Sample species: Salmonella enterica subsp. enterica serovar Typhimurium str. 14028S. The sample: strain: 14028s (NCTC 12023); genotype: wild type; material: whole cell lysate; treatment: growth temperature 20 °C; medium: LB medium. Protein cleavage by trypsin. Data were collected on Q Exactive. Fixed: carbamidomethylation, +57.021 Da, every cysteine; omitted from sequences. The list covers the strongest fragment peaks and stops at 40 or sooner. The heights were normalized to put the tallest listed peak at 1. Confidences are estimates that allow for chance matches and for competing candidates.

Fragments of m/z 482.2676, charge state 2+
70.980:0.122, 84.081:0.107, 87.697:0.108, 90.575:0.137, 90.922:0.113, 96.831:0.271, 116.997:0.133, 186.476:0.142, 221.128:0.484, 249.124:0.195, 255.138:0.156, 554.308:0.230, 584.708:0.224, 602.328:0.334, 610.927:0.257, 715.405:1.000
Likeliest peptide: TFLNELAR, 90%
PTMs: none
Chemical formula: C43H70N12O13
Measured neutral mass: 962.521 Da
Residues whose order the peaks leave open: T1-F2, N4-R8
Interpreted peaks:
70.980:0.122 = unknown, 84.081:0.107 = unknown, 87.697:0.108 = unknown, 90.575:0.137 = unknown, 90.922:0.113 = unknown, 96.831:0.271 = unknown, 116.997:0.133 = unknown, 186.476:0.142 = unknown, 221.128:0.484 = a2, 249.124:0.195 = b2, 255.138:0.156 = unknown, 554.308:0.230 = unknown, 584.708:0.224 = unknown, 602.328:0.334 = y5, 610.927:0.257 = unknown, 715.405:1.000 = y6